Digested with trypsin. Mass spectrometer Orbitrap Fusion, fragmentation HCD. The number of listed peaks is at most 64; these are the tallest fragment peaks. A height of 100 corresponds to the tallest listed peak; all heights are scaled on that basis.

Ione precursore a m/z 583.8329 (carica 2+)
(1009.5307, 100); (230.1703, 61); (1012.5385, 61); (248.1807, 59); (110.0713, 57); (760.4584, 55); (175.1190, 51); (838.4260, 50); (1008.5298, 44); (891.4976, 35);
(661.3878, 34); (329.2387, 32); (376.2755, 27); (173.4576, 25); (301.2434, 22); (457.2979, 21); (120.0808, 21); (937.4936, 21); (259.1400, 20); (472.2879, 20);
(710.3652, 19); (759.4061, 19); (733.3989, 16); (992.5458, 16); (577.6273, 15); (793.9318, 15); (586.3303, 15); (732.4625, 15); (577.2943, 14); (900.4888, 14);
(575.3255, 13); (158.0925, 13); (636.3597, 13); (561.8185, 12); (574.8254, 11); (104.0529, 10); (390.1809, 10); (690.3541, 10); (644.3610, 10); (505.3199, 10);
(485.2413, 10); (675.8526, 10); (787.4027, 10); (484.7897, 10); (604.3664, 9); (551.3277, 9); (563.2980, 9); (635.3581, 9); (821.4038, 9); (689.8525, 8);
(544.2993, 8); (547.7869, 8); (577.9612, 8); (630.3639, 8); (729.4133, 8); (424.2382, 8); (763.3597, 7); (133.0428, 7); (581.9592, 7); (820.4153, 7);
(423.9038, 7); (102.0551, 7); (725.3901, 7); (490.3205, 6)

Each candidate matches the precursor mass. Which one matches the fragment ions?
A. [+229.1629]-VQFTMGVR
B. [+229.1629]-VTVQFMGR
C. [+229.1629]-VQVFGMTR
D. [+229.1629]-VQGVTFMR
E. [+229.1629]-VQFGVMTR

E: [+229.1629]-VQFGVMTR. How many b and y ions match? 8 for A, 4 for B, 8 for C, 6 for D and 11 for E.

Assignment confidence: 99%
Fragment assignments: 175.1190 -> y(1); 563.2980 -> y(5); 710.3652 -> y(6); 838.4260 -> y(7); 329.2387 -> b(1); 457.2979 -> b(2); 604.3664 -> b(3); 661.3878 -> b(4); 760.4584 -> b(5); 891.4976 -> b(6); 992.5458 -> b(7); 158.0925 -> y(1)-NH3; 259.1400 -> y(2)-NH3; 390.1809 -> y(3)-NH3; 820.4153 -> y(7)-H2O; 821.4038 -> y(7)-NH3; 644.3610 -> b(4)-NH3; 301.2434 -> a(1); 732.4625 -> a(5); 574.8254 -> precursor-H2O++; 104.0529 -> immonium M; 120.0808 -> immonium F; 230.1703 -> cleaved tag; 575.3255 -> precursor-H2O++ M+1